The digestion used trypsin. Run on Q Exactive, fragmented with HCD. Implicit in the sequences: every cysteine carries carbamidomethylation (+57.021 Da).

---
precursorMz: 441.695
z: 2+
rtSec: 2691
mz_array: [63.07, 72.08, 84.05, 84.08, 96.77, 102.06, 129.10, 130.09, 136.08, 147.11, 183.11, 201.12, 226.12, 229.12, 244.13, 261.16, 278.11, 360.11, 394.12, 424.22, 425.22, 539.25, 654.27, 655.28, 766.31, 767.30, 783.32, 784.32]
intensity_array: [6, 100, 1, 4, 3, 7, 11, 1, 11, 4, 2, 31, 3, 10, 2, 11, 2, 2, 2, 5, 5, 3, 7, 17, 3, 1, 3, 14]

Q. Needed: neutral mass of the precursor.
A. From (m/z − 1.00728) × 2 we get 881.375 Da.

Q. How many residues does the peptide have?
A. A total of 7 residues.

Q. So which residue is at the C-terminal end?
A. Lysine, written K.

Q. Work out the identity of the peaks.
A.
147.11  y1 +K
261.16  y2 +N
424.22  y3 +Y
539.25  y4 +D
654.27  y5 +D
783.32  y6 +E
229.12  b2 +VE
129.10  y1-H2O
130.09  y1-NH3
244.13  y2-NH3
201.12  a2
278.11  internal YN
360.11  internal EDD
394.12  internal DDY
72.08  imm(V)
84.05  imm(E-H2O)
84.08  imm(K-NH3)
102.06  imm(E)
136.08  imm(Y)

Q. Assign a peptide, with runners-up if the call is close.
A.
- VEDDYNK (99%)